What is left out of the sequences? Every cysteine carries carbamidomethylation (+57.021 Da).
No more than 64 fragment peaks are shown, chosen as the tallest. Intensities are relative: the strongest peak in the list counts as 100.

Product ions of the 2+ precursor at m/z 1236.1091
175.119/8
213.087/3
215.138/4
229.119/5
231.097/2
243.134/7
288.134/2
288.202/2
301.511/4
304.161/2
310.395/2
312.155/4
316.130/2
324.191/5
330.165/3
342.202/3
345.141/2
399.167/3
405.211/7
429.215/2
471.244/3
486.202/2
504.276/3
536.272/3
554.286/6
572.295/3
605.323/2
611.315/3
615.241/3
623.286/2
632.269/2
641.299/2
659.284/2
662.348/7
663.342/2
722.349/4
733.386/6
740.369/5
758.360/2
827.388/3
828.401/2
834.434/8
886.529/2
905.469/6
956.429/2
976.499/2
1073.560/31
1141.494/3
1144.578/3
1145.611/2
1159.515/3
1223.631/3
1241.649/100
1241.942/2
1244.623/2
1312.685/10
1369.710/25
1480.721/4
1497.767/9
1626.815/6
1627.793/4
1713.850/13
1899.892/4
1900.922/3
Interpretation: ELVETWSEQGAPAPAATAGTVTER (high, 99%)
Modifications: none; Precursor mass error: +2.4 ppm; Backbone bonds with an ion: 22 of 23; Neutral mass: 2470.204 Da; Order not fixed by the main ion series: E1-L2
Interpreted peaks: y1 (175.119) | y2 (304.161) | y3 (405.211) | y4 (504.276) | y5 (605.323) | y6 (662.348) | y7 (733.386) | y8 (834.434) | y9 (905.469) | y10 (976.499) | y11 (1073.560) | y12 (1144.578) | y13 (1241.649) | y14 (1312.685) | y15 (1369.710) | y16 (1497.767) | y17 (1626.815) | y18 (1713.850) | y19 (1899.892) | b2 (243.134) | b3 (342.202) | b4 (471.244) | b5 (572.295) | b6 (758.360) | b10 (1159.515) | y13-H2O (1223.631) | y16-NH3 (1480.721) | b3-H2O (324.191) | b5-H2O (554.286) | b6-H2O (740.369) | b7-H2O (827.388) | b8-H2O (956.429) | a2 (215.138) | internal ET-H2O (213.087) | internal VE (229.119) | internal ET (231.097) | internal TW (288.134) | internal VET-H2O (312.155) | internal VET (330.165) | internal SEQ (345.141)

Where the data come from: Origin (species): Streptomyces peucetius subsp. caesius. Protease used: trypsin. Run on Q Exactive HF, fragmented with HCD.